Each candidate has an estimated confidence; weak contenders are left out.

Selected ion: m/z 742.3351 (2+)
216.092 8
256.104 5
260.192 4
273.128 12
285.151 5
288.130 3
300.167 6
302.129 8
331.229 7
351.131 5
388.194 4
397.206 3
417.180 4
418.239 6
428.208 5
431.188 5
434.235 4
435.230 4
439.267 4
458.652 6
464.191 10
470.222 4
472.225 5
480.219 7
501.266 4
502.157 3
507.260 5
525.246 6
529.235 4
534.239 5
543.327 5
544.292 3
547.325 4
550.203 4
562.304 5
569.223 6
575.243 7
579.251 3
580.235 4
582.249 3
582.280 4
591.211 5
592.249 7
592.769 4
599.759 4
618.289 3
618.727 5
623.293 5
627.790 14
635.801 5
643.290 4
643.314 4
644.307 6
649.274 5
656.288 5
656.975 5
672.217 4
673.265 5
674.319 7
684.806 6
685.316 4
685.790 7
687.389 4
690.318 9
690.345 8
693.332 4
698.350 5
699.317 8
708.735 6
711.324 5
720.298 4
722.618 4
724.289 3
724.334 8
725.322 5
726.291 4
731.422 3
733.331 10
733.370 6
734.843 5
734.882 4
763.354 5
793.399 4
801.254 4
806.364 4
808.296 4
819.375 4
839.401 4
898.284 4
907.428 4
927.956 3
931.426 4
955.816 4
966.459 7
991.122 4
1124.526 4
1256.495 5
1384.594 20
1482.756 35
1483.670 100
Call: VMEGTGFSEEELR (90%)
Mods: none | Formula: C62H98N16O24S | Calculated monoisotopic mass: 1482.6661 Da | Mass error: -7.0 ppm | Intensity explained: 25% | Backbone bonds with an ion: 5 of 12 | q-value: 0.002
Assignments: b4 at 417.180, y9-18^2 at 525.246, b6 at 575.243, y11-18^2 at 618.289, parent-18^2 at 733.331, y8 at 966.459, y10 at 1124.526, y12 at 1384.594, parent at 1483.670

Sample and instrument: The digesting enzyme was trypsin.